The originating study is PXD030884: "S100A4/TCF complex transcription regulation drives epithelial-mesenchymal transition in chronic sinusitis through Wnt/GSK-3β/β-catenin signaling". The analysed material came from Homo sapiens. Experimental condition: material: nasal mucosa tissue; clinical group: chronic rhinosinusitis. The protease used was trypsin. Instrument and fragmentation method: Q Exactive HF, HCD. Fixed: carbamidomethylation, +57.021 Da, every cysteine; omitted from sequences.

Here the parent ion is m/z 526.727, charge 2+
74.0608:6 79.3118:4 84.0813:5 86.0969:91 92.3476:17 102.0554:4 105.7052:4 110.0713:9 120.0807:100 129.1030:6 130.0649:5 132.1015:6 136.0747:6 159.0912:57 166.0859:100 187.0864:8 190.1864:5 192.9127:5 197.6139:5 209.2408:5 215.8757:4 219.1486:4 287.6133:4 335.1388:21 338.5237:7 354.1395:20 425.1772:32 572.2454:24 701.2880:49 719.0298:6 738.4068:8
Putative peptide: DTHAFEWF
Confidence: 99%
Theoretical neutral mass: 1051.4399 Da
Explained intensity: 64%
Measured neutral mass: 1051.439 Da
Order not fixed by the main ion series: D1-H3
Fragment ions:
mz,ion
166.0859,y1
354.1395,b3
425.1772,b4
572.2454,b5
701.2880,b6
74.0608,imm. T
102.0554,imm. E
110.0713,imm. H
120.0807,imm. F
159.0912,imm. W